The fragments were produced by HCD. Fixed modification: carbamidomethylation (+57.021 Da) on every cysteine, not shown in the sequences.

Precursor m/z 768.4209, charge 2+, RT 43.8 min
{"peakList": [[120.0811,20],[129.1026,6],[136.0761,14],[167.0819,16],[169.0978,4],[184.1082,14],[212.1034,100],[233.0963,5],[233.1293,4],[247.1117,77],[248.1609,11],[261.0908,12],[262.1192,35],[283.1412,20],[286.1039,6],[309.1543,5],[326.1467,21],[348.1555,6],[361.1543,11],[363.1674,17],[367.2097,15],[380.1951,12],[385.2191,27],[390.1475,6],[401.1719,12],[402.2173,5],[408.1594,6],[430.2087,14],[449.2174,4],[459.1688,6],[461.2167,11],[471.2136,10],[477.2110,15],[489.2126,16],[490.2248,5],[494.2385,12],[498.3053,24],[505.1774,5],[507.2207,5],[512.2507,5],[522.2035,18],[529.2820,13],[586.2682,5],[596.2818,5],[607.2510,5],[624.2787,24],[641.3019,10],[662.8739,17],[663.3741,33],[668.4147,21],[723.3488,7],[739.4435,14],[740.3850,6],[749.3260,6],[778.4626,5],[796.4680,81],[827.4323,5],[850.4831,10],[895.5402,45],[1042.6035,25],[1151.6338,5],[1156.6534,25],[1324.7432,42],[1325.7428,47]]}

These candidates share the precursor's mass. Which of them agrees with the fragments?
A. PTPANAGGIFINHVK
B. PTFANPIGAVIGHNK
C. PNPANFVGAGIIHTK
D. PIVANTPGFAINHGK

C - PNPANFVGAGIIHTK.

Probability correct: 99%
Assignments: imm. F 120.0811 | y1-18 129.1026 | internal-PA 169.0978 | a2 184.1082 | b2 212.1034 | y2 248.1609 | internal-NF 262.1192 | internal-NPA 283.1412 | b3 309.1543 | b4-17 363.1674 | y3-18 367.2097 | b4 380.1951 | y3 385.2191 | internal-PANF 430.2087 | b5-17 477.2110 | b5 494.2385 | y4 498.3053 | internal-PANFV 529.2820 | b6-17 624.2787 | b6 641.3019 | y13^2 662.8739 | y6 668.4147 | b7-17 723.3488 | y7 739.4435 | b7 740.3850 | y8-18 778.4626 | y8 796.4680 | y9 895.5402 | y10 1042.6035 | b12 1151.6338 | y11 1156.6534 | y13 1324.7432 | y13 isotope 1325.7428